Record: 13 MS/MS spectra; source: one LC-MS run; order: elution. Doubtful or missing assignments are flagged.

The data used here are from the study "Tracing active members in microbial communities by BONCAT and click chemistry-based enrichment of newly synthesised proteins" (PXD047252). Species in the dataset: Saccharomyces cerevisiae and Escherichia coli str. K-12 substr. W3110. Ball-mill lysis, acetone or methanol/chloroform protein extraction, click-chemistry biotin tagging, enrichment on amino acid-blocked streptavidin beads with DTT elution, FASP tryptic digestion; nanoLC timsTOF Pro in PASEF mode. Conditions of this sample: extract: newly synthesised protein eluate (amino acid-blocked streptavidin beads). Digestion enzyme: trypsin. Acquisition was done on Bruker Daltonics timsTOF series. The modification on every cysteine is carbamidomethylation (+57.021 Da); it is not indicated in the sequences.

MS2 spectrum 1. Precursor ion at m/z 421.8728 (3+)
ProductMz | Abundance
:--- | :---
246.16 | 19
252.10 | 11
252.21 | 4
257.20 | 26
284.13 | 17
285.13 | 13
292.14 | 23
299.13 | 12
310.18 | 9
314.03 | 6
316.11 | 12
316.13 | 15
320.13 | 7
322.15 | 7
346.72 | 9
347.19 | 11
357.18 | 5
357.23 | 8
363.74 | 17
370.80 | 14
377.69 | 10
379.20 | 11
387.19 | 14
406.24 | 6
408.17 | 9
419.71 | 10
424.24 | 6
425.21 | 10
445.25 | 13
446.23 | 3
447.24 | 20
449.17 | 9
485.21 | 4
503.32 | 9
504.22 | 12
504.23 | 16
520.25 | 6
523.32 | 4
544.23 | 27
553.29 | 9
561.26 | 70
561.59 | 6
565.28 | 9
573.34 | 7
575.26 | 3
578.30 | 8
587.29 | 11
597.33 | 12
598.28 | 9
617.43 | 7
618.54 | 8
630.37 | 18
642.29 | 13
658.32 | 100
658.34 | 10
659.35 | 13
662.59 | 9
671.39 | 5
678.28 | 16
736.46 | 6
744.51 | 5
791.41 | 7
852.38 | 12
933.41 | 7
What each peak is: 246.16 -> y2, 446.23 -> y4, 561.26 -> y5, 658.32 -> y6, 852.38 -> y8, 357.18 -> y3-H2O, 544.23 -> y5-NH3, 284.13 -> internal-GEP, 575.26 -> internal-PGHPDA
Sequence: KGEPGHPDAEAR [low]

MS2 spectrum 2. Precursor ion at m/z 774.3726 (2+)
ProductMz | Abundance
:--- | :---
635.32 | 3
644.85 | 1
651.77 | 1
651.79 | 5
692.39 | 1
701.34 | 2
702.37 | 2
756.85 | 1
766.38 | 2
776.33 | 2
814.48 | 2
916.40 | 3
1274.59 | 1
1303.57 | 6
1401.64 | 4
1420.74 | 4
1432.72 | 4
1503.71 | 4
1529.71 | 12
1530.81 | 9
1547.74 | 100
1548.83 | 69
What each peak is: 1432.72 -> y13, 916.40 -> b8, 651.79 -> b12^2, 1401.64 -> b13, 1547.74 -> precursor
Sequence: DSTHGRFDGTVEVK [high]
Modified residues: none
Mass error: -4.5 ppm
Explained intensity: 49%
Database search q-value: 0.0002

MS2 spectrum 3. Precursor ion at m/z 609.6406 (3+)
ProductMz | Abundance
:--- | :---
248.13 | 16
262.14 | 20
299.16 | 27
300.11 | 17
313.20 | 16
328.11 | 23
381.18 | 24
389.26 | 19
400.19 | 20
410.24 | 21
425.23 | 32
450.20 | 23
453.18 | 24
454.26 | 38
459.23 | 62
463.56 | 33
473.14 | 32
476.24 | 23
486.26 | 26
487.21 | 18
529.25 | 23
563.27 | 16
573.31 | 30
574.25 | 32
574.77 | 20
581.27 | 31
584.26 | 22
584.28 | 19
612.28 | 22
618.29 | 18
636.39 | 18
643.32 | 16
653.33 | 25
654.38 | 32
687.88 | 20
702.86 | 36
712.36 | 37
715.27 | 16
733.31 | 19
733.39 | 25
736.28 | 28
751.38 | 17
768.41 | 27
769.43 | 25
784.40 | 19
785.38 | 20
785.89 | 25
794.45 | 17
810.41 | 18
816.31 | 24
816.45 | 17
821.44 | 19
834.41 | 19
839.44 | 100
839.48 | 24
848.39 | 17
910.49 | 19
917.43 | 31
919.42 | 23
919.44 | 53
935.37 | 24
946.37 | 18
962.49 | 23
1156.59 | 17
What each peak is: 454.26 -> y4, 654.38 -> y6, 768.41 -> y7, 839.44 -> y8, 910.49 -> y9, 785.38 -> y15^2, 573.31 -> b5, 917.43 -> b8, 459.23 -> b8^2, 751.38 -> y7-NH3, 821.44 -> y8-H2O, 702.86 -> y14-H2O^2, 785.89 -> y15^2 isotope
Sequence: EKFPATENAANTVAHAR [moderate]

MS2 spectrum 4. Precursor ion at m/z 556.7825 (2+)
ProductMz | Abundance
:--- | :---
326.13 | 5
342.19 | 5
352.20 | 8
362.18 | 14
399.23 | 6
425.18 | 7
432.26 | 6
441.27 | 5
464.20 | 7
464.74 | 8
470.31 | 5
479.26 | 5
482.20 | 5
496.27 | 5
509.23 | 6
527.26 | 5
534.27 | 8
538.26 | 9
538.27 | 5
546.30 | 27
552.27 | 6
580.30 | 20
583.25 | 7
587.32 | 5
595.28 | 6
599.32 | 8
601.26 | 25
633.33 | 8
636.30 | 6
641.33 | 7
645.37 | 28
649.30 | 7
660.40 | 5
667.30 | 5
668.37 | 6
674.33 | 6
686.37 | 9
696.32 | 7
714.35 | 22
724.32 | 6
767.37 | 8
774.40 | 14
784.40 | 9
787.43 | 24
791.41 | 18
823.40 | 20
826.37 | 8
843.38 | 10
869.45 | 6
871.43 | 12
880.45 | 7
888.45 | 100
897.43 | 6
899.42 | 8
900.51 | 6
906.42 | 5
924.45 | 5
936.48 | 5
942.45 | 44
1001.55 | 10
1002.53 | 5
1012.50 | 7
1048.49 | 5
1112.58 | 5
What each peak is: 464.20 -> y5, 601.26 -> y6, 714.35 -> y7, 843.38 -> y8, 942.45 -> y9, 399.23 -> b4, 936.48 -> b9, 583.25 -> y6-H2O, 696.32 -> y7-H2O, 924.45 -> y9-H2O
Sequence: AVVELHTADGT [very high]
Modified residues: none
Mass error: -0.5 ppm
Explained intensity: 20%
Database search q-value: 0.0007

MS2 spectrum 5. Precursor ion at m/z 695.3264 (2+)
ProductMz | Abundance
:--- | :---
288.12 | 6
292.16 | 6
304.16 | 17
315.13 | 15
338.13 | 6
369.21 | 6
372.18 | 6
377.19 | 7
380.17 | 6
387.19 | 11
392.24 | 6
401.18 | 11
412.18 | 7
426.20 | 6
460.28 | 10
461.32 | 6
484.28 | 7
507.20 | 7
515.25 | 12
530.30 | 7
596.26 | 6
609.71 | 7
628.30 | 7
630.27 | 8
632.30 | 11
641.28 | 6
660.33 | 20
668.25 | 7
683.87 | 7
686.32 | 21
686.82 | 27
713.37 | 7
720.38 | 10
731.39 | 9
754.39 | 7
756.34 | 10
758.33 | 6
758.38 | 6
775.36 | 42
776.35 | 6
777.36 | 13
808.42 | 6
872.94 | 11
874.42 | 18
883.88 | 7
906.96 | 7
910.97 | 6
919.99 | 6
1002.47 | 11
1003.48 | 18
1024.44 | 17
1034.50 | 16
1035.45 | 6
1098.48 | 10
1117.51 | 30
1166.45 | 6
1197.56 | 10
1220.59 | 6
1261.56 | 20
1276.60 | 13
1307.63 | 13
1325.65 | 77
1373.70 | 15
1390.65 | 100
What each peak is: 460.28 -> y4, 304.16 -> y5^2, 754.39 -> y6, 1098.48 -> y9, 1261.56 -> y10, 292.16 -> b2, 426.20 -> y7-NH3^2, 686.32 -> precursor-H2O^2, 686.82 -> precursor-NH3^2
Sequence: KYDDNFM(ox)SVVR [low]

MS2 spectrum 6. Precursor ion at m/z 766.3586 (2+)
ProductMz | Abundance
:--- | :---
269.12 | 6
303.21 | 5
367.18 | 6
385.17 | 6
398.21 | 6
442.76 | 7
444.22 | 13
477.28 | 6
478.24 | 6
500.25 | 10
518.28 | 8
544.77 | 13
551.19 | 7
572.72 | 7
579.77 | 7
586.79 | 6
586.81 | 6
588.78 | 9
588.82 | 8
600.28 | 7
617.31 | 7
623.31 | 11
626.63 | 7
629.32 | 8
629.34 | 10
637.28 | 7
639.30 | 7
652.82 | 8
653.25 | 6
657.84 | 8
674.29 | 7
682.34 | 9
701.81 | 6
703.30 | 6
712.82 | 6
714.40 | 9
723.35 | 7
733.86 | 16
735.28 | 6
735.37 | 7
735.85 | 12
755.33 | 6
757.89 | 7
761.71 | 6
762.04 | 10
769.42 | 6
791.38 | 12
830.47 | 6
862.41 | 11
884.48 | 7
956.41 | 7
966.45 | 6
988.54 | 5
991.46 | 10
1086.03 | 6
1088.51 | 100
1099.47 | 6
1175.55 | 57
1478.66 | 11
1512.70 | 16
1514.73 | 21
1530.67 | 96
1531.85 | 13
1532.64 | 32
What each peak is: 500.25 -> y4, 791.38 -> y6, 862.41 -> y7, 991.46 -> y8, 1088.51 -> y9, 544.77 -> y9^2, 1175.55 -> y10, 444.22 -> b5, 579.77 -> y10-NH3^2, 385.17 -> internal-SPEA
Sequence: DAGLSPEAYQNNPR [high]
Modified residues: none
Mass error: -2.4 ppm
Explained intensity: 31%
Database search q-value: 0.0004

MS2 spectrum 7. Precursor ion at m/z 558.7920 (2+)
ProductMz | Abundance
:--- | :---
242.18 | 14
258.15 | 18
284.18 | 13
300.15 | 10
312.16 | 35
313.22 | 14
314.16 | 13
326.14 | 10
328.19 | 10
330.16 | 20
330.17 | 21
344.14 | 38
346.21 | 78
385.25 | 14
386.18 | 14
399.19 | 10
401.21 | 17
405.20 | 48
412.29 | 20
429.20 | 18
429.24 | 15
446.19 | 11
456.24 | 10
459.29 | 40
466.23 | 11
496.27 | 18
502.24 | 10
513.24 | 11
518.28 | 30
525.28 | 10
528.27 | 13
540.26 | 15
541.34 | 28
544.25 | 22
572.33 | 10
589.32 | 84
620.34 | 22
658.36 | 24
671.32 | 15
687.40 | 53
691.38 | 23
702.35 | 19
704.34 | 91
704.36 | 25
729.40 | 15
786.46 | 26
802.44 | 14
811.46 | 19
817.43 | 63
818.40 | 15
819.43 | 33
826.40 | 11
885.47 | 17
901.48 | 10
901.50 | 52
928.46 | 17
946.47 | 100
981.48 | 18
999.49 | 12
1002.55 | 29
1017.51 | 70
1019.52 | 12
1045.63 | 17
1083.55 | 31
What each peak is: 405.20 -> y3, 518.28 -> y4, 589.32 -> y5, 704.34 -> y6, 817.43 -> y7, 946.47 -> y8, 1017.51 -> y9, 528.27 -> b5, 928.46 -> y8-H2O, 999.49 -> y9-H2O, 429.20 -> internal-AELD
Sequence: VAELDALEEK [very high]
Modified residues: none
Mass error: -1.4 ppm
Explained intensity: 34%
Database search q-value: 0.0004

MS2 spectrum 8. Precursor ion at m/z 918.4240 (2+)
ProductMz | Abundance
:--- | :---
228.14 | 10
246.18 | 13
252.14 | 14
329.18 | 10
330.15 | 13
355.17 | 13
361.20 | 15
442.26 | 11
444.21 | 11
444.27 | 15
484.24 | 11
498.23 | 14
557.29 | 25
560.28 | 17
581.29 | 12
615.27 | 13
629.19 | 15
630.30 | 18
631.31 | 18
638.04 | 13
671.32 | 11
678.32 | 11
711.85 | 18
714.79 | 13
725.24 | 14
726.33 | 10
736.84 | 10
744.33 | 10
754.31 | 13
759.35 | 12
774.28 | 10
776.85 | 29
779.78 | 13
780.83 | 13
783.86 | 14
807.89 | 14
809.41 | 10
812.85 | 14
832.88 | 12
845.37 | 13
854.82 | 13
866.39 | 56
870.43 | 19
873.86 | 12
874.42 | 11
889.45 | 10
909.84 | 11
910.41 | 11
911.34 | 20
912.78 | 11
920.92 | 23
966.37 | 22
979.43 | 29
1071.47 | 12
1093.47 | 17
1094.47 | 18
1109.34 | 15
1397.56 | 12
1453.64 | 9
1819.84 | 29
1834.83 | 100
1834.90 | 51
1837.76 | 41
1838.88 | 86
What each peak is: 560.28 -> y4, 631.31 -> y5, 979.43 -> y8, 1093.47 -> y9, 329.18 -> b3, 442.26 -> b4, 557.29 -> b5, 1094.47 -> y9 isotope
Sequence: NTIIDWNSCTAEQQR [moderate]

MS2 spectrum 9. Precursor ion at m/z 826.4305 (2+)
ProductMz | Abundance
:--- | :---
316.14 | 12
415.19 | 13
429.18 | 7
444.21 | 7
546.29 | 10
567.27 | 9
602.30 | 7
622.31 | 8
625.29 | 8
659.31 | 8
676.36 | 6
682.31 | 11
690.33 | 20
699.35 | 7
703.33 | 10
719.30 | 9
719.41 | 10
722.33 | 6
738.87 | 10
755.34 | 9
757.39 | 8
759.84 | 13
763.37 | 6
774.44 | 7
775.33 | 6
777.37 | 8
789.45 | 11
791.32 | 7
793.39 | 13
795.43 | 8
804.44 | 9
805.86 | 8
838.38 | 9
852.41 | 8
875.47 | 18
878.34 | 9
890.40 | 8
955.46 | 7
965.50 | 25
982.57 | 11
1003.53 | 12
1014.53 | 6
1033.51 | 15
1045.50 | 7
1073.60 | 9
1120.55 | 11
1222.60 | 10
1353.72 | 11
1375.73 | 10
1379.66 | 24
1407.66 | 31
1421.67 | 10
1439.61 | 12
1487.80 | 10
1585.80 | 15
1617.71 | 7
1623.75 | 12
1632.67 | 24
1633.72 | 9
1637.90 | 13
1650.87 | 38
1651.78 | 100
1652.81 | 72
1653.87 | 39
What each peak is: 676.36 -> b6, 789.45 -> b7, 1033.51 -> b9, 1120.55 -> b10, 1407.66 -> b13, 602.30 -> b11-H2O^2, 1379.66 -> a13
Sequence: VVAKDYIDESTGELI [moderate]

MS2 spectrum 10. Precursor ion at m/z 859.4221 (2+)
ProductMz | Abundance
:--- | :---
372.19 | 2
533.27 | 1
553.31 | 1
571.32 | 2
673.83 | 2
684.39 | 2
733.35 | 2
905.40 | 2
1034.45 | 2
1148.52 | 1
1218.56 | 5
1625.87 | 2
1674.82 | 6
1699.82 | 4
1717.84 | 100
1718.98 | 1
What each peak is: 533.27 -> y4, 733.35 -> y6, 905.40 -> y8, 1034.45 -> y9, 1218.56 -> y11, 673.83 -> y12^2, 372.19 -> b4, 571.32 -> b6, 684.39 -> b7, 553.31 -> b6-H2O, 1717.84 -> precursor
Sequence: (carb)-GSALKALEGDAEWEAK [very low]

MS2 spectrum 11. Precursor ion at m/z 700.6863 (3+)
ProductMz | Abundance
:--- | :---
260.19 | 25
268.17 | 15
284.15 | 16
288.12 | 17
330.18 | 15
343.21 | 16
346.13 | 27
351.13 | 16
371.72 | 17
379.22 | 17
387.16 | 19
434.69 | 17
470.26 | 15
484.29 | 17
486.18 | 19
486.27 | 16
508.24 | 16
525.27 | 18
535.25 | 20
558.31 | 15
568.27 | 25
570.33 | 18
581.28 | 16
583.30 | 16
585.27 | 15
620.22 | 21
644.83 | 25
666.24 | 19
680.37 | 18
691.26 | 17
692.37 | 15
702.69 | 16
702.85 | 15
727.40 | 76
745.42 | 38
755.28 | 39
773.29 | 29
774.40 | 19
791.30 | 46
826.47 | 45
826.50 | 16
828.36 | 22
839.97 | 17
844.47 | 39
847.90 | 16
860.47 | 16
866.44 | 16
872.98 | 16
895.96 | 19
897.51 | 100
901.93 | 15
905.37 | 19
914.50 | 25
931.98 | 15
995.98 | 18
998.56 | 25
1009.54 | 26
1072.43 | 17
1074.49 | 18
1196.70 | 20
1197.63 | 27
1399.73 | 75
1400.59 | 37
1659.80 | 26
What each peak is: none made
Sequence: unknown

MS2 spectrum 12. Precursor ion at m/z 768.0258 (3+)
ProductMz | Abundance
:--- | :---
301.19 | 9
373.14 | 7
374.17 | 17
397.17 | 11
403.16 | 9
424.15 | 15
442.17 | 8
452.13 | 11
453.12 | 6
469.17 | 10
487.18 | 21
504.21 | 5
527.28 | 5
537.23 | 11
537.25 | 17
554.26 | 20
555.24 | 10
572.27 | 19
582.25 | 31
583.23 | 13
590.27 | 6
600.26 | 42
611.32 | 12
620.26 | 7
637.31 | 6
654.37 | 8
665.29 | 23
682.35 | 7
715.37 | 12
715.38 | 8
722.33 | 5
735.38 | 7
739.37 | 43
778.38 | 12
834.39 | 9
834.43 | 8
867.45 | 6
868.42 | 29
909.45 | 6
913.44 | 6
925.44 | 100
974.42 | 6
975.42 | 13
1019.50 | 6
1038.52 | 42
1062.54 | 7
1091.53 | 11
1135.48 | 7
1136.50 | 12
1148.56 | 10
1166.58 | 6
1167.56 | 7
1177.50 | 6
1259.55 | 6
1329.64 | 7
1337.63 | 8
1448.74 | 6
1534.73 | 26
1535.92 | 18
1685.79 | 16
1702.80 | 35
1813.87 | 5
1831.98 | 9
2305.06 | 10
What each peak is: 301.19 -> y3, 611.32 -> y5, 682.35 -> y6, 739.37 -> y7, 868.42 -> y8, 925.44 -> y9, 1038.52 -> y10, 1166.58 -> y11, 1329.64 -> y12, 1702.80 -> y15, 373.14 -> b3, 487.18 -> b4, 600.26 -> b5, 1148.56 -> y11-H2O, 1685.79 -> y15-NH3, 469.17 -> b4-H2O, 582.25 -> b5-H2O, 583.23 -> b5-NH3, 572.27 -> a5, 374.17 -> internal-PFE, 537.23 -> internal-PFEY, 665.29 -> internal-PFEYQ
Sequence: EENNIPFEYQLGEGAFYGPK [very high]
Modified residues: none
Mass error: -1.5 ppm
Explained intensity: 57%
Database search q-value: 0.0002

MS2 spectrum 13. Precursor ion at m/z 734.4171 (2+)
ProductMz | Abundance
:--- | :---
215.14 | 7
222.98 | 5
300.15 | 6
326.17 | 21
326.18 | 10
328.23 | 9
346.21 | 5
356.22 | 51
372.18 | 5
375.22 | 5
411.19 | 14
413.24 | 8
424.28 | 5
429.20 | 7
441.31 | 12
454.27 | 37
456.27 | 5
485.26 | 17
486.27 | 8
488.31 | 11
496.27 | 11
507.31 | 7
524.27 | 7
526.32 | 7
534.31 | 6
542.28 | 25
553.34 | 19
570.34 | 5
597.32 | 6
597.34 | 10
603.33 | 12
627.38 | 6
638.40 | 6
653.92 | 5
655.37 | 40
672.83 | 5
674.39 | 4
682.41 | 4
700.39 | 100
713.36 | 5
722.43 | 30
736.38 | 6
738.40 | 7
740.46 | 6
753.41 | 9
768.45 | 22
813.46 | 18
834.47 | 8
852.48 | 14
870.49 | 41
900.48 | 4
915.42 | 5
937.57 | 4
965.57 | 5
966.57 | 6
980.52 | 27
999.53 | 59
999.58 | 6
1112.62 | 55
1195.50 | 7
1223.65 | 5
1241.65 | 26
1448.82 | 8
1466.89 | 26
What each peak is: 375.22 -> y3, 488.31 -> y4, 603.33 -> y5, 700.39 -> y6, 813.46 -> y7, 870.49 -> y8, 999.53 -> y9, 1112.62 -> y10, 1241.65 -> y11, 356.22 -> b3, 655.37 -> b6, 768.45 -> b7, 980.52 -> b9, 852.48 -> y8-H2O, 1223.65 -> y11-H2O, 328.23 -> a3, 300.15 -> internal-IEG, 326.17 -> internal-LPD, 413.24 -> internal-IEGL, 429.20 -> internal-EIEG, 454.27 -> internal-PDLK, 485.26 -> internal-LEIE, 553.34 -> internal-PDLKV
Sequence: ILEIEGLPDLKVE [very high]
Modified residues: none
Mass error: -2.4 ppm
Explained intensity: 65%
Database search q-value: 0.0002